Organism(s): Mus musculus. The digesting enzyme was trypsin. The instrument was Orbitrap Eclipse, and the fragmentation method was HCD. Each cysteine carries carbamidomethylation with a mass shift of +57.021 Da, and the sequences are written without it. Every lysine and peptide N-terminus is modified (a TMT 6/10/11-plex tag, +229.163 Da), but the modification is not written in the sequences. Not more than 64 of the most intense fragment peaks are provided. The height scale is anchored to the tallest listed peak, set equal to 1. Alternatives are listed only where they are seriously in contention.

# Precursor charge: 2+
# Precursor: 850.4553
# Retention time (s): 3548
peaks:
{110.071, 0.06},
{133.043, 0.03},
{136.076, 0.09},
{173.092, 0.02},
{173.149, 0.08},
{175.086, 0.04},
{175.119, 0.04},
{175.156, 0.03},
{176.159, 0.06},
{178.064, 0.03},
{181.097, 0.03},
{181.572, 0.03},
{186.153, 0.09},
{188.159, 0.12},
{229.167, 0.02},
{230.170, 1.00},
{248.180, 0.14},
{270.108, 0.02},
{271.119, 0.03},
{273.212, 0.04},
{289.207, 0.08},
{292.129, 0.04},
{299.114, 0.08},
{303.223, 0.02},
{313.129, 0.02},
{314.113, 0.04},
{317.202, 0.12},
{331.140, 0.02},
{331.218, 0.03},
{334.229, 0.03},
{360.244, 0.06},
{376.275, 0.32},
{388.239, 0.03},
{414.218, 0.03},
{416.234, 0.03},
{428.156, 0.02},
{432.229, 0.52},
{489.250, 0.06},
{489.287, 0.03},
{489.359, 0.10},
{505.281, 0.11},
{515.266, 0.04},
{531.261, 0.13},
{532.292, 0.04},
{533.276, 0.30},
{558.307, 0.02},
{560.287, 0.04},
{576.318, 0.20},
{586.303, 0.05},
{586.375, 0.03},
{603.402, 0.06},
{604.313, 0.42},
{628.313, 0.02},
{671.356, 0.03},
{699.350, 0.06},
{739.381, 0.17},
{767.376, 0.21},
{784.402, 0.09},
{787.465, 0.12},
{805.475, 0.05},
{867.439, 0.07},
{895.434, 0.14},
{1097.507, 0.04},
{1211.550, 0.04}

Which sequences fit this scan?
SDTAYQW(+15.99)NLK [fairly confident]

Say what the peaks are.
m/z 376.275: y1
m/z 489.359: y2
m/z 603.402: y3
m/z 805.475: y4
m/z 317.202: b1
m/z 432.229: b2
m/z 533.276: b3
m/z 604.313: b4
m/z 767.376: b5
m/z 895.434: b6
m/z 1097.507: b7
m/z 1211.550: b8
m/z 586.375: y3-17
m/z 787.465: y4-18
m/z 414.218: b2-18
m/z 515.266: b3-18
m/z 586.303: b4-18
m/z 289.207: a1
m/z 505.281: a3
m/z 576.318: a4
m/z 739.381: a5
m/z 867.439: a6
m/z 173.092: internal-TA
m/z 292.129: internal-YQ
m/z 331.140: internal-QW(+15.99)
m/z 136.076: immonium Y
m/z 230.170: whole tag